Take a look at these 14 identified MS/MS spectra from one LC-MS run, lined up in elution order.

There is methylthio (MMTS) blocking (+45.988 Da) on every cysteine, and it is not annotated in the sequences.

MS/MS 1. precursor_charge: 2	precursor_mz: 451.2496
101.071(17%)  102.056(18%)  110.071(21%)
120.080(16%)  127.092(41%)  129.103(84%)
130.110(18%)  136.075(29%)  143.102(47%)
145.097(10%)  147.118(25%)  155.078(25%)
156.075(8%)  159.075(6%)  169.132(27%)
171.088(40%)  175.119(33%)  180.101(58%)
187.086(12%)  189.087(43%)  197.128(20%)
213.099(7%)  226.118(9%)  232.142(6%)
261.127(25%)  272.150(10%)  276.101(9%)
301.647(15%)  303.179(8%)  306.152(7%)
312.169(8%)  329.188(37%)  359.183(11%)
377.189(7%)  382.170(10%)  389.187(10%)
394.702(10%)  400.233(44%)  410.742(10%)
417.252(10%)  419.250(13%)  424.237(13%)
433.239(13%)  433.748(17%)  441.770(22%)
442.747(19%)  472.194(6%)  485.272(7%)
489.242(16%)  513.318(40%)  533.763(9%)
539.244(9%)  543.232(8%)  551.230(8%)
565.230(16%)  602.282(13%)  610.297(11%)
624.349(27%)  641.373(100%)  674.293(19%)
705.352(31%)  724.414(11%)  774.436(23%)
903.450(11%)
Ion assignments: 400.233 [y3]; 513.318 [y4]; 175.119 [y1]; 101.071 [a1]; 419.250 [precursor-CH4SO++]; 389.187 [b3]; 276.101 [b2]; 303.179 [y2]
Ranking:
* QM(ox)LIPQR	probable, 90%
Modifications: oxidation on M2; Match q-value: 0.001; Protein match: Putative uncharacterized protein YOR309C (YOR309C, Q12444)

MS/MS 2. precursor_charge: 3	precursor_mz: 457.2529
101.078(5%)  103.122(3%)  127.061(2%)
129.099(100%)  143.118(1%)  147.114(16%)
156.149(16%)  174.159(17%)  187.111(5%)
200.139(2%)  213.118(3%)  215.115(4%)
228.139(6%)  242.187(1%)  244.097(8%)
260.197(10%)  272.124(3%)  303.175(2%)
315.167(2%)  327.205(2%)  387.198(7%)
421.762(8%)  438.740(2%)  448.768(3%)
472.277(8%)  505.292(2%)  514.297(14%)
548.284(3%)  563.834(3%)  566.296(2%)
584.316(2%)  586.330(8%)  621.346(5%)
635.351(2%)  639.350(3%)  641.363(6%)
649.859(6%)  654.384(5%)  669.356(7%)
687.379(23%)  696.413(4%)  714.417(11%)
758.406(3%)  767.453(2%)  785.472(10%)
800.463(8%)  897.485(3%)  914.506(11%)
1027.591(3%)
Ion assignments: 687.379 [y6]; 514.297 [y9++]; 914.506 [y8]; 586.330 [y5]; 800.463 [y7]; 387.198 [y3]; 649.859 [y12++]; 621.346 [y11++]; 563.834 [y10++]; 897.485 [y8-NH3]; 272.124 [int. GDV]; 1027.591 [y9]; 505.292 [y9-H2O++]; 327.205 [int. VLN]
Ranking:
* AGDVLNLTAKPDR	confident, 99%
Modifications: none; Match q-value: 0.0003; Protein match: Bifunctional protein GAL10 (GAL10, P04397)

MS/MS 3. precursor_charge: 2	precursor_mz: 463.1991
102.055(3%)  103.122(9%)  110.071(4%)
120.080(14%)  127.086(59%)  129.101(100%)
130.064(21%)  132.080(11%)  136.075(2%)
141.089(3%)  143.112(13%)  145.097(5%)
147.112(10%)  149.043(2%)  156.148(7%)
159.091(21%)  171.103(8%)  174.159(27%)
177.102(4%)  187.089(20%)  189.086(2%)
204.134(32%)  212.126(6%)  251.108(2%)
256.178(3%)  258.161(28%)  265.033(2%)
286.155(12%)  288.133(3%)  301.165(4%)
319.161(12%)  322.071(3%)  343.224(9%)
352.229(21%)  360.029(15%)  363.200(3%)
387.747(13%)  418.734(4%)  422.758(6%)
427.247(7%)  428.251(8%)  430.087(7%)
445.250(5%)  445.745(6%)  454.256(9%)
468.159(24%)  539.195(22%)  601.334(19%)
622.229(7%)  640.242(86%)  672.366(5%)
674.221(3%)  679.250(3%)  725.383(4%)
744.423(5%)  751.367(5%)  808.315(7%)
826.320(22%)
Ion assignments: 129.101 [y1-H2O]; 640.242 [y6]; 204.134 [y2]; 258.161 [a2]; 468.159 [y4]; 539.195 [y5]; 826.320 [y7]; 159.091 [Imm-W]; 286.155 [b2]; 319.161 [y3]; 147.112 [y1]; 808.315 [y7-H2O]; 622.229 [y6-H2O]
Ranking:
* VWTACDGK	confident, 99%
Modifications: only the fixed ones; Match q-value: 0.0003; Protein match: Probable family 17 glucosidase SCW4 (SCW4, P53334)

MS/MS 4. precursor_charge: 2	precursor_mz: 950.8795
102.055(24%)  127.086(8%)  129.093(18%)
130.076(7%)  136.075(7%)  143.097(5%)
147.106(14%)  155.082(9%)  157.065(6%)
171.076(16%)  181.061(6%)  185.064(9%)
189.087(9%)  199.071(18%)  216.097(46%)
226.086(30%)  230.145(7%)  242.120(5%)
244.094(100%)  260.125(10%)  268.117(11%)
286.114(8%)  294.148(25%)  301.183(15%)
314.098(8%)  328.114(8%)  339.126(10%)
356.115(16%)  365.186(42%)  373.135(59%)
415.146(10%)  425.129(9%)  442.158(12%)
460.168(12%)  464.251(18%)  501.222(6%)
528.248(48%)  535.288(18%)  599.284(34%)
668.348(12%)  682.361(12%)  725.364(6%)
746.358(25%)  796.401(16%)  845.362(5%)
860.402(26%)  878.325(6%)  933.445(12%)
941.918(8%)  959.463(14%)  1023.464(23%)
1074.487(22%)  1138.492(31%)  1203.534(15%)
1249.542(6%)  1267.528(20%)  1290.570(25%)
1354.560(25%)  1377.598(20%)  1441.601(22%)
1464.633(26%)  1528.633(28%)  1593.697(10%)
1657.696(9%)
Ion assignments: 244.094 [b2]; 373.135 [b3]; 528.248 [y4]; 216.097 [a2]; 365.186 [y3]; 599.284 [y5]; 1138.492 [y9]; 226.086 [b2-H2O]; 1528.633 [y13]; 1464.633 [y13-CH4SO]; 860.402 [y7]; 294.148 [y2]; 1290.570 [y11-CH4SO]; 1354.560 [y11]; 746.358 [y6]; 102.055 [Imm-E]; 1023.464 [y8]; 1074.487 [y9-CH4SO]; 1441.601 [y12]; 1377.598 [y12-CH4SO]; 1267.528 [y10]; 464.251 [y4-CH4SO]; 535.288 [y5-CH4SO]; 796.401 [y7-CH4SO]; 356.115 [b3-NH3]; 1203.534 [y10-CH4SO]; 959.463 [y8-CH4SO]; 442.158 [b4-H2O]; 460.168 [b4]; 682.361 [y6-CH4SO]; 1657.696 [y14]; 136.075 [Imm-Y]; 1249.542 [y10-H2O]
Ranking:
* NEESSSEDYNFAYAM(ox)K	confident, 99%
Modifications: oxidation on M15; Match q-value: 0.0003; Protein match: Glucan endo-1,3-beta-D-glucosidase 1 (DSE4, P53753)

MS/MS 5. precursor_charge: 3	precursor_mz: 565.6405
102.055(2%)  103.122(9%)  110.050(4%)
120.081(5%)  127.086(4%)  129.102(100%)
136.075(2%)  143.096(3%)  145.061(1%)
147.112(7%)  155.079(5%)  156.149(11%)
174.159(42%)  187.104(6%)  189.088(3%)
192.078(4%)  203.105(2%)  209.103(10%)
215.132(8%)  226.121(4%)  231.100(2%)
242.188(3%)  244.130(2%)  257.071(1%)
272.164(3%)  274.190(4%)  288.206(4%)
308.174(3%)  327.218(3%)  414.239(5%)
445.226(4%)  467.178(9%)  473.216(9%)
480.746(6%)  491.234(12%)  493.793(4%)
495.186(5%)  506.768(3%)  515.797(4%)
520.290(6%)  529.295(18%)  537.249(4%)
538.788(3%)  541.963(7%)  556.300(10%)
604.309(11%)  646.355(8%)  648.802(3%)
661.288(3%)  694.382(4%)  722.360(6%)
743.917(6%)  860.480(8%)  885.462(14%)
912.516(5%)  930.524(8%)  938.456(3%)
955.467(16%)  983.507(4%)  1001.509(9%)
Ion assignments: 209.103 [b2]; 646.355 [y5]; 860.480 [y7]; 541.963 [y14+++]; 743.917 [y13++]; 722.360 [b7]; 274.190 [y2]; 694.382 [y12++]; 515.797 [y9++]; 308.174 [b3]; 102.055 [Imm-E]
Ranking:
* AHVDLEGLTLDKEVR	probable, 90%
Modifications: none; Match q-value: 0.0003; Protein match: Argininosuccinate synthase (ARG1, P22768)

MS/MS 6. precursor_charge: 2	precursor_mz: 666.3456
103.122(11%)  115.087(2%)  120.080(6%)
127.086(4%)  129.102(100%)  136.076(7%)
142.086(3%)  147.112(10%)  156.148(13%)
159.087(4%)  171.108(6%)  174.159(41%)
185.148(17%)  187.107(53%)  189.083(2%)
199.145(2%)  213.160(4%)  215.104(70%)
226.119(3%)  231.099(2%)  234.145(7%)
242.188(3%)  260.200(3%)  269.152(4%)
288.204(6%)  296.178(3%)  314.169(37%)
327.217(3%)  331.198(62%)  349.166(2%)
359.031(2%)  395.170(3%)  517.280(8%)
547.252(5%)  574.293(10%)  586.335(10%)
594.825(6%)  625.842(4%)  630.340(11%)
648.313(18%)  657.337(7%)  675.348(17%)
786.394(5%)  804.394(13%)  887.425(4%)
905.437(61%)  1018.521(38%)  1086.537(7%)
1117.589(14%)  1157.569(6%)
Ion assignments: 129.102 [y1-H2O]; 215.104 [b2]; 331.198 [y3]; 905.437 [y8]; 187.107 [a2]; 1018.521 [y9]; 314.169 [b3]; 675.348 [y6]; 1117.589 [y10]; 804.394 [y7]; 574.293 [y5]; 147.112 [y1]; 517.280 [y4]; 234.145 [y2]; 657.337 [b6]; 213.160 [int. VI]; 887.425 [y8-H2O]; 231.099 [int. TE]; 199.145 [int. VV]
Ranking:
* DVVITETGWPSK	confident, 99%
Modifications: none; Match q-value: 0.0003; Protein match: Probable family 17 glucosidase SCW10 (SCW10, Q04951)

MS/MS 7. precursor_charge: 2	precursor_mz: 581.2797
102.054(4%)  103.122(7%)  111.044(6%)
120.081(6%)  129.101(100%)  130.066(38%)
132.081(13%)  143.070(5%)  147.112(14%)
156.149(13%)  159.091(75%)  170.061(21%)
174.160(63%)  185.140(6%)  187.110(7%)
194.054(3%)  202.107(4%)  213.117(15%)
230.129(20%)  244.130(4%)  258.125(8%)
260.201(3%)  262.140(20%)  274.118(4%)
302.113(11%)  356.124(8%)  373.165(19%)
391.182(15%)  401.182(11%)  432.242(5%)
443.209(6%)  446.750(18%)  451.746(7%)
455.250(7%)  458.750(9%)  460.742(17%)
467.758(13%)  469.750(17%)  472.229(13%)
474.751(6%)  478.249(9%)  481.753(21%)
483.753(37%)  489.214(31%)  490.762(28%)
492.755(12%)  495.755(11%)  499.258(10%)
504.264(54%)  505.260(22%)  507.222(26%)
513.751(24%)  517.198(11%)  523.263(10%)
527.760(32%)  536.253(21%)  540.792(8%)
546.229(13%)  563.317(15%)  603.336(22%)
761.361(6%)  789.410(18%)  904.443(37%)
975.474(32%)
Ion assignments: 129.101 [y1-H2O]; 159.091 [Imm-W]; 504.264 [y4]; 904.443 [y7]; 975.474 [y8]; 603.336 [y5]; 262.140 [y2]; 230.129 [a2]; 373.165 [y3-H2O]; 789.410 [y6]; 391.182 [y3]; 147.112 [y1]; 401.182 [int. DWV]; 258.125 [b2]; 244.130 [y2-H2O]; 102.054 [Imm-E]
Ranking:
* WADWVIEDK	confident, 99%
Modifications: none; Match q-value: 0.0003; Protein match: Putative aryl-alcohol dehydrogenase AAD16 (AAD16, Q02895)

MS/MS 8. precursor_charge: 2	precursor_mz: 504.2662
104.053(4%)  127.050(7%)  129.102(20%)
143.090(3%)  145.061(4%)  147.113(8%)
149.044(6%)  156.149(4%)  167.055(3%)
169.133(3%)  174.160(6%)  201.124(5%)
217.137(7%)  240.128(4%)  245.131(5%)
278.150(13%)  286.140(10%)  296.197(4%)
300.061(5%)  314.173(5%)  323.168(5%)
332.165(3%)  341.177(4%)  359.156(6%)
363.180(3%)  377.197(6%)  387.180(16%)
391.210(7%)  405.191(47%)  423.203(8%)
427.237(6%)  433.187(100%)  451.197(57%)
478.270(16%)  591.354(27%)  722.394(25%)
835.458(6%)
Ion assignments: 591.354 [y5]; 722.394 [y6]; 129.102 [y1-H2O]; 478.270 [y4]; 278.150 [y2]; 286.140 [b3]; 147.113 [y1]; 104.053 [Imm-M]; 145.061 [a2]; 332.165 [int. MIS]
Ranking:
* GDLMISIMK	confident, 99%
Modifications: none; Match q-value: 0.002; Protein match: Glucan endo-1,3-beta-D-glucosidase 1 (DSE4, P53753)

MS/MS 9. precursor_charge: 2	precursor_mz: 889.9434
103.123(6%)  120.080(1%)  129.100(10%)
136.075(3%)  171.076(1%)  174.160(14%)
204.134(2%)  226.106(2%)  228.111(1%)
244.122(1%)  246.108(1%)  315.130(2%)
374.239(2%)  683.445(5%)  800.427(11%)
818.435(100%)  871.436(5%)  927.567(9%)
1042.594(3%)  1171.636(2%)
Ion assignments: 927.567 [y9]; 683.445 [y7]; 1042.594 [y10]; 1171.636 [y11]; 204.134 [y2]; 374.239 [y4]; 315.130 [b4-H2O]; 120.080 [Imm-F]; 246.108 [b3]
Ranking:
* SGTSSSTEDPFPVLAVGK	probable, 90%
Modifications: none; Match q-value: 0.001; Protein match: GPI-anchored aspartic protease (YPS7, A6ZYU9)

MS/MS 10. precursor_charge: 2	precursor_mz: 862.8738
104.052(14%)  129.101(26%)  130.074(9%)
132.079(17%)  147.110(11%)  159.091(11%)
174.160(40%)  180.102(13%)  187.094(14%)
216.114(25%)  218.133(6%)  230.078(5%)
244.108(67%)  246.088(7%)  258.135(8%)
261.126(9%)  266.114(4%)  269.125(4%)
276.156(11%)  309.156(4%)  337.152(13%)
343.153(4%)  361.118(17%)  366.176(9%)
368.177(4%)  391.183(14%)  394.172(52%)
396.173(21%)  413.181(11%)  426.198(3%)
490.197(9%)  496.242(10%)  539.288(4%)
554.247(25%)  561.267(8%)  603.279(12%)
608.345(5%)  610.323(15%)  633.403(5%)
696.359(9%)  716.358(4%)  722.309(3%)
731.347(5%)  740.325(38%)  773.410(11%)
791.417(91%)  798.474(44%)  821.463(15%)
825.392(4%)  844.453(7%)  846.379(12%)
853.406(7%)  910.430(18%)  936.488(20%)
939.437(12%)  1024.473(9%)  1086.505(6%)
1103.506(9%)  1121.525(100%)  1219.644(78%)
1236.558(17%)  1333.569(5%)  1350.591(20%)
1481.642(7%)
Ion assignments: 1121.525 [y9]; 244.108 [b2]; 740.325 [y5]; 129.101 [y1-H2O]; 554.247 [y4]; 216.114 [a2]; 1350.591 [y11]; 910.430 [y7]; 1236.558 [y10]; 361.118 [int. MND]; 104.052 [Imm-M]; 391.183 [y3]; 147.110 [y1]; 276.156 [y2]; 159.091 [Imm-W]; 1024.473 [y8]; 1103.506 [y9-H2O]; 561.267 [y9++]; 1481.642 [y12]; 853.406 [y6]; 731.347 [int. PNGLWY]; 1333.569 [y11-NH3]; 269.125 [int. PNG]; 722.309 [y5-H2O]
Ranking:
* GWMNDPNGLWYDEK	confident, 99%
Modifications: none; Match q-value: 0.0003; Protein match: Invertase 2 (SUC2, P00724)

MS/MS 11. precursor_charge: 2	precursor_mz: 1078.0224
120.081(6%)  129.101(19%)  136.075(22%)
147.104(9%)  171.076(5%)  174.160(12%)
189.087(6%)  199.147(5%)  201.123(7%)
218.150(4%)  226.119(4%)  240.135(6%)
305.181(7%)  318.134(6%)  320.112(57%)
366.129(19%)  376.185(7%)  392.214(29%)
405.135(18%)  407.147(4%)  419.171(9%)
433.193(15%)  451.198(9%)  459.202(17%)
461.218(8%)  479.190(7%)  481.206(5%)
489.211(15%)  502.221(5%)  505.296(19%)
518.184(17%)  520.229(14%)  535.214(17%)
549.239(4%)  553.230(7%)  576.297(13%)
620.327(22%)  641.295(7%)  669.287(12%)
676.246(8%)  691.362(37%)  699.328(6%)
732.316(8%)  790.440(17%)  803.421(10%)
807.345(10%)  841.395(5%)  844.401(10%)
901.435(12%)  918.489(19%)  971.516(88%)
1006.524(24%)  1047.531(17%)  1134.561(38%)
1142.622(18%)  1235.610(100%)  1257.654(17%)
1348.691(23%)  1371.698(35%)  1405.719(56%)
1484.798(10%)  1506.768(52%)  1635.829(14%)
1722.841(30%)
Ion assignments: 1235.610 [y12]; 320.112 [b3]; 1405.719 [y14]; 1506.768 [y15]; 1134.561 [y11]; 691.362 [y7]; 1722.841 [y17]; 392.214 [y4]; 1348.691 [y13]; 620.327 [y6]; 918.489 [y9]; 505.296 [y5]; 129.101 [y1-H2O]; 790.440 [y8]; 1047.531 [y10]; 433.193 [b4]; 520.229 [b5]; 1635.829 [y16]; 807.345 [b8]; 732.316 [b7-H2O]; 201.123 [y2-NH3]; 305.181 [y3]; 189.087 [int. TS]; 171.076 [int. TS-H2O]; 502.221 [b5-H2O]; 218.150 [y2]
Ranking:
* GCIISETGITSEQVADISSAK	probable, 90%
Modifications: only the fixed ones; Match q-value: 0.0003; Protein match: NADP-specific glutamate dehydrogenase 1 (GDH1, P07262)

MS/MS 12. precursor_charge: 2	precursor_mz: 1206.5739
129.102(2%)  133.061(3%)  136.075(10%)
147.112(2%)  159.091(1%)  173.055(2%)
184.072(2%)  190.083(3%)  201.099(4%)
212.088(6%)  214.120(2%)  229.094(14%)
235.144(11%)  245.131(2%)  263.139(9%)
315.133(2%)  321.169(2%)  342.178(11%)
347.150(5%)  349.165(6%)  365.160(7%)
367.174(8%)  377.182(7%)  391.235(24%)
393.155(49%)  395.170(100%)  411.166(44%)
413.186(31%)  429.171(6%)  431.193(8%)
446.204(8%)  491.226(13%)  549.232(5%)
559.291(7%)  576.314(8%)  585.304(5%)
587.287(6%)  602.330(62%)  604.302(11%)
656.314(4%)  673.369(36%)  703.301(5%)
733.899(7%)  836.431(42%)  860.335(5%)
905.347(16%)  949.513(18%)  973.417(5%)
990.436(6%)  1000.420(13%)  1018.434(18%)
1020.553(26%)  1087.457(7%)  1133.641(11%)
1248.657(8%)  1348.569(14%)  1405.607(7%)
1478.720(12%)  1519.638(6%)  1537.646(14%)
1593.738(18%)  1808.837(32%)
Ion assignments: 602.330 [y5]; 836.431 [y7]; 673.369 [y6]; 1808.837 [y16]; 1020.553 [y9]; 391.235 [y3]; 1593.738 [y14]; 949.513 [y8]; 229.094 [int. NN]; 491.226 [b4]; 1478.720 [y13]; 342.178 [int. NNL]; 604.302 [b5]; 235.144 [a2]; 1133.641 [y10]; 136.075 [Imm-Y]; 263.139 [b2]; 446.204 [int. YAPN]; 576.314 [a5]; 1248.657 [y11]; 377.182 [b3]; 587.287 [b5-NH3]; 585.304 [y5-NH3]; 201.099 [int. NN-CO]; 147.112 [y1]; 129.102 [y1-H2O]; 245.131 [b2-H2O]; 214.120 [int. VN]
Ranking:
* YVNNLSQDDDDIAIYAPNPFK	confident, 99%
Modifications: none; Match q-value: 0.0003; Protein match: Lysophospholipase (PLB2, A6ZM68)

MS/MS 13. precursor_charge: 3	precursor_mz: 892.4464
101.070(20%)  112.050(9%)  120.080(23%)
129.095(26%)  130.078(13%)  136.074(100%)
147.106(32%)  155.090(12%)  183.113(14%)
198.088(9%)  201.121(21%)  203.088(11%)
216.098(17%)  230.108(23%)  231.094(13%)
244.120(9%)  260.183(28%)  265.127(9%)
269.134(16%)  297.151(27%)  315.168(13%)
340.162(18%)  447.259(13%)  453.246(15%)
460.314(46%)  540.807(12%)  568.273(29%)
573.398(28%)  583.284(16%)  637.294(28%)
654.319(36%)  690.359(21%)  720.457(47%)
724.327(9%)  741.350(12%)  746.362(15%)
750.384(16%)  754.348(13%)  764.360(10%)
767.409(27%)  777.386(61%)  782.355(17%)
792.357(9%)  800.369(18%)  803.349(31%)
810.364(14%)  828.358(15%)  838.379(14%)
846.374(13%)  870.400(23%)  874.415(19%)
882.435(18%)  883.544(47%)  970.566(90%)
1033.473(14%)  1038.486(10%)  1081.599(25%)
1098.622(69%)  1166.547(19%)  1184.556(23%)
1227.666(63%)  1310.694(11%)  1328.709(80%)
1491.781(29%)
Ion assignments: 136.074 [Imm-Y]; 970.566 [y8]; 1328.709 [y11]; 1098.622 [y9]; 1227.666 [y10]; 720.457 [y6]; 883.544 [y7]; 460.314 [y4]; 654.319 [b7]; 1491.781 [y12]; 568.273 [int. PGNAID]; 573.398 [y5]; 637.294 [b7-NH3]; 297.151 [b3-H2O]; 767.409 [b8]; 1081.599 [y9-NH3]; 120.080 [Imm-F]; 1184.556 [b12]; 201.121 [b2]; 101.070 [Imm-Q]; 1166.547 [b12-H2O]; 882.435 [b9]; 340.162 [int. PGNA]; 216.098 [int. TN]; 750.384 [b8-NH3]; 583.284 [b6]; 453.246 [int. PGNAI]; 183.113 [b2-H2O]; 315.168 [b3]; 540.807 [y9-H2O++]; 1310.694 [y11-H2O]; 1038.486 [b11-H2O]; 198.088 [int. TN-H2O]
Ranking:
* VTNPGNAIDSSQYTEQSYFLSLLK	confident, 99%
Modifications: none; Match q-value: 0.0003; Protein match: Aspartic proteinase yapsin-7 (YPS7, Q06325)

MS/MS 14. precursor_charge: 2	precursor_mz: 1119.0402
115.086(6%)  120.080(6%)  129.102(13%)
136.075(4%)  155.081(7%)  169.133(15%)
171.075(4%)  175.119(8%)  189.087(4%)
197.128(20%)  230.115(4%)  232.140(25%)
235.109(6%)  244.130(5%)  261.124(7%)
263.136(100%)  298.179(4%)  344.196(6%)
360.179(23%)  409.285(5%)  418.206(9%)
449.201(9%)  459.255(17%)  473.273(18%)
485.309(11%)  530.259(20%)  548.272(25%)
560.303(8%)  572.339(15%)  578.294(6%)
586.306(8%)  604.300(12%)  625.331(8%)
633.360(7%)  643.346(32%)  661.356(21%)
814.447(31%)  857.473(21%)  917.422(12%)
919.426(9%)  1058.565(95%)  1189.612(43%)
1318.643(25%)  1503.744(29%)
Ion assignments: 1058.565 [y10]; 1189.612 [y11]; 814.447 [y8]; 1503.744 [y14]; 232.140 [y2]; 1318.643 [y12]; 197.128 [int. PV]; 169.133 [int. PV-CO]; 604.300 [y6]; 919.426 [b8]; 418.206 [y4]; 586.306 [y6-H2O]; 175.119 [y1]; 235.109 [a2]; 120.080 [Imm-F]; 344.196 [int. FPV]; 298.179 [int. PIS]
Ranking:
* DFPVFQNAEMPFPISVADGR	probable, 90%
Modifications: none; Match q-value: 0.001; Protein match: Lysophospholipase 3 (PLB3, Q08108)

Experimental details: Species of origin: Saccharomyces cerevisiae. Proteolysis was carried out with trypsin. Data acquired on Q Exactive.